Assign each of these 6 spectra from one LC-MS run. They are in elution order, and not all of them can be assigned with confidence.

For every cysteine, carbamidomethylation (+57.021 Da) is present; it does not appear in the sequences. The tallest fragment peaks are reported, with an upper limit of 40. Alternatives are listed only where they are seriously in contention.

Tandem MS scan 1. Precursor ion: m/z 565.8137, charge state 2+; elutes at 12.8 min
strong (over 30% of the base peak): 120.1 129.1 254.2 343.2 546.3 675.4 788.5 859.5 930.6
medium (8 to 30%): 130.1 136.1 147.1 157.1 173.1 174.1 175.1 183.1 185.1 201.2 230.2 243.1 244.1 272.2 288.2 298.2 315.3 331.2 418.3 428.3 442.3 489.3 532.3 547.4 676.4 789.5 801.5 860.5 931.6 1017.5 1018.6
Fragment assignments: 175.1 (y1) | 418.3 (y4) | 489.3 (y5) | 546.3 (y6) | 675.4 (y7) | 788.5 (y8) | 859.5 (y9) | 930.6 (y10) | 1017.5 (y11) | 201.2 (b2) | 272.2 (b3) | 343.2 (b4) | 157.1 (y1-H2O) | 183.1 (b2-H2O) | 254.2 (b3-H2O) | 173.1 (a2) | 315.3 (a4) | 428.3 (a5) | 244.1 (a3 or y2-H2O) | 547.4 (y6 13C) | 676.4 (y7 13C) | 789.5 (y8 13C) | 860.5 (y9 13C) | 931.6 (y10 13C) | 1018.6 (y11 13C)
Best candidate: LSAALEGAGVSR [99%]

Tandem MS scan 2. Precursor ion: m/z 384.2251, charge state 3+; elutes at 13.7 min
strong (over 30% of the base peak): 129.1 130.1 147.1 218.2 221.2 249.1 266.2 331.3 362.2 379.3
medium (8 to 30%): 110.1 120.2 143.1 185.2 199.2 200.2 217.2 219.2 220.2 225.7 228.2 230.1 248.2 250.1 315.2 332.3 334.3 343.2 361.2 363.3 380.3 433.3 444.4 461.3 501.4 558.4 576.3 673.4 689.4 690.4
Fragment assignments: 147.1 (y1) | 218.2 (y2) | 331.3 (y3) | 444.4 (y4) | 501.4 (y5) | 558.4 (y6) | 673.4 (y7) | 266.2 (b2) | 379.3 (b3) | 129.1 (y1-H2O) | 200.2 (y2-H2O) | 248.2 (b2-H2O) | 249.1 (b2-NH3) | 361.2 (b3-H2O) | 362.2 (b3-NH3) | 461.3 (b4-NH3) | 689.4 (b7-H2O) | 110.1 (imm(H)) | 363.3 (b3-NH3 13C) | 380.3 (b3 13C)
Best candidate: QHLVDGGLIAK [99%]

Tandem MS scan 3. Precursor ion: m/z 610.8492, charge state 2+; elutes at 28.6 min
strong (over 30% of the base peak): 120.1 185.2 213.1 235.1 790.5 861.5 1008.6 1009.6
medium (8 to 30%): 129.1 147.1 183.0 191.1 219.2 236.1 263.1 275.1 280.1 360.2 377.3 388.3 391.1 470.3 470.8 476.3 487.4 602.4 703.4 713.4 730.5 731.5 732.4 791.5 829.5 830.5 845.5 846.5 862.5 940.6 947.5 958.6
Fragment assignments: 147.1 (y1) | 377.3 (y3) | 476.3 (y4) | 703.4 (y6) | 790.5 (y7) | 861.5 (y8) | 1008.6 (y9) | 213.1 (b2) | 360.2 (b3) | 129.1 (y1-H2O) | 185.2 (a2) | 120.1 (imm(F)) | 791.5 (y7 13C) | 862.5 (y8 13C) | 1009.6 (y9 13C)
Best candidate: LVFASNLVETK [99%]

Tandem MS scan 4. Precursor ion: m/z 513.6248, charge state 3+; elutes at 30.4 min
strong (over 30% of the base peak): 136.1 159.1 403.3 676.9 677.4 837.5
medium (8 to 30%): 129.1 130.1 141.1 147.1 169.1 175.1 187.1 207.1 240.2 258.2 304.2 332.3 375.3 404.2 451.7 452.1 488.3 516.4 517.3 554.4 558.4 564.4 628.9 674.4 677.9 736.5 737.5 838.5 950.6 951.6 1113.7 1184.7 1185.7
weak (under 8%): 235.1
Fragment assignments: 147.1 (y1) | 332.3 (y3) | 403.3 (y4) | 516.4 (y5) | 736.5 (y7) | 837.5 (y8) | 950.6 (y9) | 1113.7 (y10) | 1184.7 (y11) | 676.9 (y13^2) | 451.7 (y13^3) | 187.1 (b2) | 129.1 (y1-H2O) | 258.2 (y2-NH3) | 169.1 (b2-H2O) | 159.1 (a2) | 136.1 (imm(Y)) | 404.2 (y4 13C) | 517.3 (y5 13C) | 737.5 (y7 13C) | 838.5 (y8 13C) | 951.6 (y9 13C) | 1185.7 (y11 13C)
Best candidate: SVPAAYLTGYLAGKK [99%]

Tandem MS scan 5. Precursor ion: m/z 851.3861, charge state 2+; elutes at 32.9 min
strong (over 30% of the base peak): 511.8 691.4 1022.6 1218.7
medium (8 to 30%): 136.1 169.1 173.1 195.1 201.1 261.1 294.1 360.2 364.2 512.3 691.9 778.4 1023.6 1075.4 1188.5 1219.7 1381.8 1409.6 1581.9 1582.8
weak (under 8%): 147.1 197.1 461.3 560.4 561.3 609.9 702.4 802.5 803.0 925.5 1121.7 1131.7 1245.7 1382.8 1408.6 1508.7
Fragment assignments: 147.1 (y1) | 1245.7 (y10) | 1408.6 (y11) | 195.1 (b2) | 294.1 (b3) | 778.4 (b13^2) | 261.1 (y2-NH3) | 802.5 (b7-H2O) | 136.1 (imm(Y))
Best candidate: GHVYTFDVDENFMK [90%]

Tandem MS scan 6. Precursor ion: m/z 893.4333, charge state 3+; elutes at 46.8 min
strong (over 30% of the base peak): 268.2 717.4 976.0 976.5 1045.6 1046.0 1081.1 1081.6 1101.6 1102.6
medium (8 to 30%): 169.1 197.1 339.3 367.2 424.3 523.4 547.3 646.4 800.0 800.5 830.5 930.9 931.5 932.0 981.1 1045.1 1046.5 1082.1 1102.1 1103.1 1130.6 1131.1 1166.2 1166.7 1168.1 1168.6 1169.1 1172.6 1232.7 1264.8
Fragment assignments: 930.9 (y17^2) | 1166.7 (y21^2) | 800.5 (y15-H2O^2)
Best candidate: GSMAMIEVLEDASSLSDVQRPSNNK [60%]

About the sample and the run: The sample under study is from Nitrosopumilus maritimus SCM1. Protein cleavage by trypsin. Instrument for these spectra: Orbitrap Fusion. Fragments were measured at unit resolution, so match them within 0.5 m/z.